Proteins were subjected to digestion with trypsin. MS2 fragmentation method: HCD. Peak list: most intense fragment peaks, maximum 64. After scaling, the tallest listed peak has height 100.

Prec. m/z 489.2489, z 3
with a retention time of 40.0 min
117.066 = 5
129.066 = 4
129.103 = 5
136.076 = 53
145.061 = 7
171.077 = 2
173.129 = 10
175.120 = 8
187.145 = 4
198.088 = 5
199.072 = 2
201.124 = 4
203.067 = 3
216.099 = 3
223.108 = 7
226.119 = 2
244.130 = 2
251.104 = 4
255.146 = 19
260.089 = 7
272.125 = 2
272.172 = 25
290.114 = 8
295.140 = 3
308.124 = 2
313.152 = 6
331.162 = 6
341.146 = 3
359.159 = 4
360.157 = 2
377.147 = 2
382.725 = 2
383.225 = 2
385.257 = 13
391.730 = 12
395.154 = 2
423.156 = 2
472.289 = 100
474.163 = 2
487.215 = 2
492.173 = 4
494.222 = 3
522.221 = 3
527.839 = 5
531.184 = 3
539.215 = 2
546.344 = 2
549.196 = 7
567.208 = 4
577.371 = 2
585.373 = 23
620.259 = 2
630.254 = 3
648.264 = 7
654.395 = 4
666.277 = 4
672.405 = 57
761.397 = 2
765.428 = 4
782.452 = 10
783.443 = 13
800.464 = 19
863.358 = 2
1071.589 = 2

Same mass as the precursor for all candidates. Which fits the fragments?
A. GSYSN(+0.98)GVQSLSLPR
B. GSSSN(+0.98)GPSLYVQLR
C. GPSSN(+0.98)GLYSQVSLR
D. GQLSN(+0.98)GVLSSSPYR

Pick A, GSYSN(+0.98)GVQSLSLPR. For the b and y ions, the match counts are 13 for A, 2 for B, 1 for C and 1 for D.

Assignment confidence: 0.99
Annotation:
117.066: a2
136.076: Imm-Y
145.061: b2
173.129: internal-SL-CO
175.120: y1
198.088: internal-QS-H2O
201.124: internal-SL
203.067: internal-SN(+0.98)
216.099: internal-QS
223.108: internal-SY-CO
251.104: internal-SY
255.146: y2-NH3
260.089: internal-SN(+0.98)G
272.125: internal-N(+0.98)GV
272.172: y2
290.114: b3-H2O
308.124: b3
359.159: internal-SN(+0.98)GV
377.147: b4-H2O
385.257: y3
391.730: y7-H2O++
395.154: b4
472.289: y4
492.173: b5-H2O
539.215: a6
549.196: b6-H2O
567.208: b6
585.373: y5
648.264: b7-H2O
654.395: y6-H2O
666.277: b7
672.405: y6
782.452: y7-H2O
783.443: y7-NH3
800.464: y7
863.358: b9-H2O
1071.589: y10